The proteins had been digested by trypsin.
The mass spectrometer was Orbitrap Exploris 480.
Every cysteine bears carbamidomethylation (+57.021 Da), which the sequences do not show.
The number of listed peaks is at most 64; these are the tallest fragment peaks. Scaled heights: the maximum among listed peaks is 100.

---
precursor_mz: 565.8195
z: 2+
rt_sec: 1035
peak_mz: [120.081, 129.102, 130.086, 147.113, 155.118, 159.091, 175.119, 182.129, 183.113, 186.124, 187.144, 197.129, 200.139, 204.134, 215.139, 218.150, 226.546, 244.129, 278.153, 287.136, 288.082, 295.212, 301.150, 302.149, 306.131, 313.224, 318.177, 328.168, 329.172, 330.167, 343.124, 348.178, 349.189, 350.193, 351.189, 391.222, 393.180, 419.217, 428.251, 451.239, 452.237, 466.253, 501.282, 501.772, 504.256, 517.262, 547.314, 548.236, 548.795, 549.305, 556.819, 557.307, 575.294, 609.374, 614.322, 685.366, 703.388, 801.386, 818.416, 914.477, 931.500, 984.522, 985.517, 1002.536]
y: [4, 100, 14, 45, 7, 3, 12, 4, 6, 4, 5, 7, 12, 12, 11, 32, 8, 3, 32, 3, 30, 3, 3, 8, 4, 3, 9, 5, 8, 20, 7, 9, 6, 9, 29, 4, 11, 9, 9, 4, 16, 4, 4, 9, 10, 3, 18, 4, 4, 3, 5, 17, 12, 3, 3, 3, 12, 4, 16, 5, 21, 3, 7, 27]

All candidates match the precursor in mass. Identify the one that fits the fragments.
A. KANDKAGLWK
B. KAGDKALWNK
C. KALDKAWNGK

Pick C, KALDKAWNGK.

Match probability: 0.99
Annotated peaks: y(1)-H2O (129.102), y(1) (147.113), y(9) (1002.536), y(8) (931.500), precursor-NH3^2 (557.307), y(7) (818.416), y(1)-NH3 (130.086), y(2) (204.134), y(6) (703.388), b(2) (200.139), y(5) (575.294), y(4) (504.256), y(3) (318.177), b(4) (428.251), y(9)^2 (501.772), y(9)-NH3 (985.517), b(2)-NH3 (183.113), precursor-H2O^2 (556.819), y(8)-NH3 (914.477), y(8)^2 (466.253), b(2)-H2O (182.129), y(7)-NH3 (801.386), y(2)-H2O (186.124), b(6)-H2O (609.374), b(9) (984.522), b(3) (313.224), y(3)-NH3 (301.150), imm. W (159.091), b(3)-H2O (295.212)